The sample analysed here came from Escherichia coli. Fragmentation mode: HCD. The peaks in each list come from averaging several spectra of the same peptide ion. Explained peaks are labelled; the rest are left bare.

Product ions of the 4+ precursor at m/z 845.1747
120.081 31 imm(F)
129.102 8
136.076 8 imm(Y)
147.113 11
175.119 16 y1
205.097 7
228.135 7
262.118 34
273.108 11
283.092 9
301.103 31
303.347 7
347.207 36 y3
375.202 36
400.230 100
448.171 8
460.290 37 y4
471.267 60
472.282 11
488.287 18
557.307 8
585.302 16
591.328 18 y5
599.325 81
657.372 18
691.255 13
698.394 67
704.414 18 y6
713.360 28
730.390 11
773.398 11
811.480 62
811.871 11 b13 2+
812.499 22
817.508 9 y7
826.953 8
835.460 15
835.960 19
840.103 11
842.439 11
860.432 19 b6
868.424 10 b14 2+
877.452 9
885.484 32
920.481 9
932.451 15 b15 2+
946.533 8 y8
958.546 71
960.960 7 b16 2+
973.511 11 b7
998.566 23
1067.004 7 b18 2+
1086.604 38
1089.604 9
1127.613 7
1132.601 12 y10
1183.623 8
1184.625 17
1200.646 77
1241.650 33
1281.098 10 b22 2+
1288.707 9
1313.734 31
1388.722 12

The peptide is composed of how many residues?
29 residues.

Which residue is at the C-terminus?
That is arginine (R).

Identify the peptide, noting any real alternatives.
{"YRQFHQLGC[Carbamidomethyl]EVFGLQGPDIDAELIMLTAR": "99%"}